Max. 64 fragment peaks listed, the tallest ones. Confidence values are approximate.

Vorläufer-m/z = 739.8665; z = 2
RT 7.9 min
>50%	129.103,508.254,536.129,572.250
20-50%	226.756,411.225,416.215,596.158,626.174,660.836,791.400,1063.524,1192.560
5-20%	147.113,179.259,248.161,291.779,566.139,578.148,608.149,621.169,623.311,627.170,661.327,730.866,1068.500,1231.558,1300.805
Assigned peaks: y1 +K 147.113, y2 +T 248.161, y3 +Y 411.225, y7 791.400, y10 +GSQ 1063.524, y11 +E 1192.560, y12++ +K 660.836, b4 416.215, b11 1068.500, b12 +Y 1231.558, y1-H2O 129.103, p-H2O++ 730.866
Proposed sequence: SAKEGSQGSHVYTK
Match probability: 99%
Mods: none
Molecular formula: C62H99N19O23
Calculated monoisotopic mass: 1477.7161 Da
Mass error: +1.6 ppm
Backbone bonds with an ion: 7 of 13
Source protein: Alpha-2-macroglobulin (A2M, Q7SIH1)
Species: Bos taurus

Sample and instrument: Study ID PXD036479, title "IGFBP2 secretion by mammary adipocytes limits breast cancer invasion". The sample was taken from Homo sapiens. Sample details: material: conditioned medium; extract: GFP-trap immunoprecipitation after DTBP cross-linking. For digestion, trypsin was used. Tandem mass spectra were obtained on Q Exactive HF by means of HCD fragmentation.